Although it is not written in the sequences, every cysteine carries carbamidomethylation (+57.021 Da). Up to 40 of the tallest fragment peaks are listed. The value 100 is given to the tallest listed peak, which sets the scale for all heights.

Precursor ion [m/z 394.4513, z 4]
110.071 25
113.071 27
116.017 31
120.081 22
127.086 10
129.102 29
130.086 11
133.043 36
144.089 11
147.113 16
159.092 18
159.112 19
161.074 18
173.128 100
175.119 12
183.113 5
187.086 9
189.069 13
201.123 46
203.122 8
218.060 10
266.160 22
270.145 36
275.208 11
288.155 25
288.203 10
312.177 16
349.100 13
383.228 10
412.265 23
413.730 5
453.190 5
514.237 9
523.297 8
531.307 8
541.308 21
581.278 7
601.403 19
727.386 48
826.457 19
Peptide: SLSLCGMVWEHKK - 99%
Mods: only the fixed ones | Mass error: +1.0 ppm | Explained intensity: 73% | Observed mass: 1573.776 Da | Order not fixed by the main ion series: S1-L2, L4-M7
Fragment ions: 147.113 (y1 +K), 275.208 (y2 +K), 412.265 (y3 +H), 541.308 (y4 +E), 727.386 (y5 +W), 826.457 (y6 +V), 413.730 (y6(2+)), 201.123 (b2 +SL), 288.155 (b3 +S), 129.102 (y1-H2O), 130.086 (y1-NH3), 523.297 (y4-H2O), 183.113 (b2-H2O), 270.145 (b3-H2O), 383.228 (b4-H2O), 173.128 (a2), 161.074 (internal-GM-CO), 189.069 (internal-GM), 218.060 (internal-CG), 266.160 (internal-HK), 349.100 (internal-CGM), 453.190 (internal-WEH), 581.278 (internal-WEHK), 110.071 (imm H), 133.043 (imm C(cam)), 159.092 (imm W)

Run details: The digesting enzyme was trypsin. Acquired on Q Exactive Plus.